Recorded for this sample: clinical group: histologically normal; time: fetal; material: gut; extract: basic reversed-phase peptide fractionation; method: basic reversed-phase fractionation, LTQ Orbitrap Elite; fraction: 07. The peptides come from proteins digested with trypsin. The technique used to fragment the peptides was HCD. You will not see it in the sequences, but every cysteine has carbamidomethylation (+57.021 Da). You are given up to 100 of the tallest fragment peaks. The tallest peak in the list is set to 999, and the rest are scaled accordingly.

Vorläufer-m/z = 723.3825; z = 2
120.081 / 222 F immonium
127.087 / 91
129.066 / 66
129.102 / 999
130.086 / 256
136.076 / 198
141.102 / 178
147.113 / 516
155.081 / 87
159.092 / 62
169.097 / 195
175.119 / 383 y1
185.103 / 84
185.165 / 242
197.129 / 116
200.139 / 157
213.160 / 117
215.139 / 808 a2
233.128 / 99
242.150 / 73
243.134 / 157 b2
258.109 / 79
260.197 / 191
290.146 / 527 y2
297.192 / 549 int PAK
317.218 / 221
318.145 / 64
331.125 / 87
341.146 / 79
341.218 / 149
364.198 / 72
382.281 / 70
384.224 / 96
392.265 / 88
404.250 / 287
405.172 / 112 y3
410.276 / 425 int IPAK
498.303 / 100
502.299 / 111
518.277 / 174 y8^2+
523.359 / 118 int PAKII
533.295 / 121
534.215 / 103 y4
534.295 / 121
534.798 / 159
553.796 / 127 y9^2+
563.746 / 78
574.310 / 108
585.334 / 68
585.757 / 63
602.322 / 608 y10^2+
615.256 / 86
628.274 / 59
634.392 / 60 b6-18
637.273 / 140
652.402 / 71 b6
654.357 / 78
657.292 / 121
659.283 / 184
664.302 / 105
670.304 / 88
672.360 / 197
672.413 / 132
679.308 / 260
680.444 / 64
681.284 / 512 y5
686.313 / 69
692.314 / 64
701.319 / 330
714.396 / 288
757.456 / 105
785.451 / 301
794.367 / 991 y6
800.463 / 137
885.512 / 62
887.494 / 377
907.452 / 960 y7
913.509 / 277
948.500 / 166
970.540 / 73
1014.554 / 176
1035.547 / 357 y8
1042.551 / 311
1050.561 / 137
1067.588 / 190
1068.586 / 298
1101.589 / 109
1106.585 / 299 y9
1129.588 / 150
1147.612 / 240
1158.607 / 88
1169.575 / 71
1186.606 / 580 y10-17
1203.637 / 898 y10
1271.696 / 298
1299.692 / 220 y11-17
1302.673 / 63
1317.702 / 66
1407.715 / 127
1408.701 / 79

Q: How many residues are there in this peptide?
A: 12 amino acid residues.

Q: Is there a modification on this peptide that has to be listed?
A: No, there is none to report.

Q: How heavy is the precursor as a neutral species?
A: 1444.750 Da, calculated as (m/z − 1.00728) × 2.

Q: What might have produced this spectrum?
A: EIPAKIIFEDDR
Assignment confidence: almost certain
Other contenders: nothing close

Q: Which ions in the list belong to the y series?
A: y1, y2, y3, y4, y5, y6, y7, y8, y9 and y10.

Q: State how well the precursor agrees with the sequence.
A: Using the theoretical m/z of 723.3854, one obtains an error of -4.0 ppm.

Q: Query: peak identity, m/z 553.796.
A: The ion observed at m/z 553.796 is y9^2+. It represents the last 9 residues (AKIIFEDDR), charge 2+.

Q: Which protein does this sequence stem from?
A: Adenosine 5'-monophosphoramidase HINT1 (HINT1, P49773), residues 26 to 37.